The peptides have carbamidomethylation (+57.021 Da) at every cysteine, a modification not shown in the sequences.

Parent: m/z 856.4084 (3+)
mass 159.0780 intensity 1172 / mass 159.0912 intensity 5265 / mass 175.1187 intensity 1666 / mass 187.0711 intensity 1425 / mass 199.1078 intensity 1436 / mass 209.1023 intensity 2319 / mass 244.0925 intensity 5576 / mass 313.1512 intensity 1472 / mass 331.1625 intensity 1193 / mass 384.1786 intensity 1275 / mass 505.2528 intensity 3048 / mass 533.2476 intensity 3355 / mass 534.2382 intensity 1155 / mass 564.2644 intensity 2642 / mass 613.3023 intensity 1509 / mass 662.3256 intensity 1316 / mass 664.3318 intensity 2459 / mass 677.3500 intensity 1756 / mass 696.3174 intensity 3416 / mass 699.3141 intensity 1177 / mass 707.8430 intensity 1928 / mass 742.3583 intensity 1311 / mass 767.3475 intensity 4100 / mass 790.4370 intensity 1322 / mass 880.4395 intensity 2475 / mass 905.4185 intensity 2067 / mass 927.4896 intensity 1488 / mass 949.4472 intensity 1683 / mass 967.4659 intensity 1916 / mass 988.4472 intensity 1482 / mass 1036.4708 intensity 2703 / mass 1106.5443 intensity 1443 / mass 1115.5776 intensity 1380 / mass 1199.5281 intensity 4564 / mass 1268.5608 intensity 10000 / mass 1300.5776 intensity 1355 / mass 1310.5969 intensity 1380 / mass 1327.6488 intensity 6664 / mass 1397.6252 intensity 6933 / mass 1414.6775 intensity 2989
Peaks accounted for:
  564.2644 y6
  677.3500 y7 +L
  790.4370 y8 +L
  927.4896 y9 +H
  1115.5776 y11 +ST
  1327.6488 y13 +PD
  664.3318 y13^2
  1414.6775 y14 +S
  707.8430 y14^2
  209.1023 b2 +AH
  533.2476 b6
  696.3174 b7 +Y
  767.3475 b8 +A
  384.1786 b8^2
  880.4395 b9 +I
  967.4659 b10 +S
  949.4472 b10-H2O
  505.2528 a6
  159.0780 internal SA
  159.0912 W immonium
Peptide matches:
  AHD[Dehydrated]GGIYAISWSPDSTHLLSASGDK | very likely
PTMs: dehydration on D3
Formula: C113H167N31O38
Calculated mass: 2566.2088 Da
Precursor mass error: -2.1 ppm
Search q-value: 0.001
Protein match: WD repeat-containing protein 1 (WDR1, O75083)
Location: 232-256
Species: Homo sapiens
Order taken from the database: A1-H2, D3-I6, P13-D14, S15-T16, S20-K25

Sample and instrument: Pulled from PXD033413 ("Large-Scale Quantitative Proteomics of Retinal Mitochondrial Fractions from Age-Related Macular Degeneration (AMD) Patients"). Organism(s): Homo sapiens. Experimental condition: material: retinal pigment epithelium, organelle-enriched fraction; clinical group: no AMD (Minnesota Grading System stage 1). Enzymatic digestion was performed using trypsin. Acquisition was done on Orbitrap Fusion Lumos.